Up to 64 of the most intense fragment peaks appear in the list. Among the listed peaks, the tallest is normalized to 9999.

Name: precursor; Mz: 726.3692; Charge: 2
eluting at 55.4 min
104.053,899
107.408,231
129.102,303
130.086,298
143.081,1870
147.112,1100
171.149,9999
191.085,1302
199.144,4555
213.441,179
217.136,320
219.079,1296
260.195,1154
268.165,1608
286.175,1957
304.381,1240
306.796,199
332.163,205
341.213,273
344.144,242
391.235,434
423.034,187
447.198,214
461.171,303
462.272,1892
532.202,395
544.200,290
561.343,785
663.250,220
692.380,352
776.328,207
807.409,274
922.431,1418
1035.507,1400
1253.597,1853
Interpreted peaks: y1 at 147.112, y2 at 260.195, y3 at 391.235, y4 at 462.272, y5 at 561.343, y6 at 692.380, y7 at 807.409, y8 at 922.431, y9 at 1035.507, y11 at 1253.597, b2 at 199.144, y1-H2O at 129.102, y1-NH3 at 130.086, a2 at 171.149, int(AM[Oxidation]-CO) at 191.085, int(AM[Oxidation]) at 219.079, int(AM[Oxidation]I) at 332.163, int(IDD) at 344.144, int(DDMV) at 461.171, immonium M at 104.053
Top candidate: VVAM[Oxidation]IDDMVAMLK
Estimated confidence: confident, 99%
Modifications: oxidation on M4; Theoretical neutral mass: 1450.7234 Da; Mass error: +0.3 ppm; Share of listed intensity explained: 76%; Cleavages seen: 10 of 12; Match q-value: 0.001; Measured neutral mass: 1450.724 Da; Residues the ladder does not order: A3-M4

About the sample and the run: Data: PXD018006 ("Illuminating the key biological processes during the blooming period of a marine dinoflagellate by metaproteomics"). The sample derives from Prorocentrum donghaiense. Metaproteomic comparison of field-collected cells of the bloom-forming marine dinoflagellate Prorocentrum donghaiense at non-bloom, mid-bloom and late-bloom stages, asking how high biomass growth is sustained under low CO2 and inorganic nutrients. The deposited runs appear to be high-pH fractions of peptide samples. Sample conditions: material: cells (field phytoplankton); setting: coastal sea, dinoflagellate bloom area; extract: tryptic peptides, high-pH reversed-phase fraction. Protein digestion was performed with trypsin. Spectra were recorded on Q Exactive HF using HCD fragmentation.